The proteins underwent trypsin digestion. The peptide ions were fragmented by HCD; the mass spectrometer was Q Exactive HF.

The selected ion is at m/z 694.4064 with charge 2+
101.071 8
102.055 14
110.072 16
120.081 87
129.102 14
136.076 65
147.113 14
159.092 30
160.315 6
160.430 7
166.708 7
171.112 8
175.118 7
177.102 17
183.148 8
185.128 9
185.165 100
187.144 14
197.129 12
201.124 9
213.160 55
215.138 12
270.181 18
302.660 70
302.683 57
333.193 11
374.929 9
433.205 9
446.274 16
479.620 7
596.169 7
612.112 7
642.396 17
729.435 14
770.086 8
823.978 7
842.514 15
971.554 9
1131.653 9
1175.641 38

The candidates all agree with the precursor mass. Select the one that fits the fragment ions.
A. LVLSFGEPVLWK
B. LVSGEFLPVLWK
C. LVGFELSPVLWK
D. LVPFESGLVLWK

The answer is C, LVGFELSPVLWK.

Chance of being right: 99%
Fragment assignments:
a2 185.165
F immonium 120.081
b2 213.160
y10 1175.641
W immonium 159.092
b3 270.181
y5 642.396
y3 446.274
y7 842.514
y1 147.113
y6 729.435
y1-H2O 129.102
E immonium 102.055
internal PV 197.129
y2 333.193
internal LS 201.124
y8 971.554
internal VGFE 433.205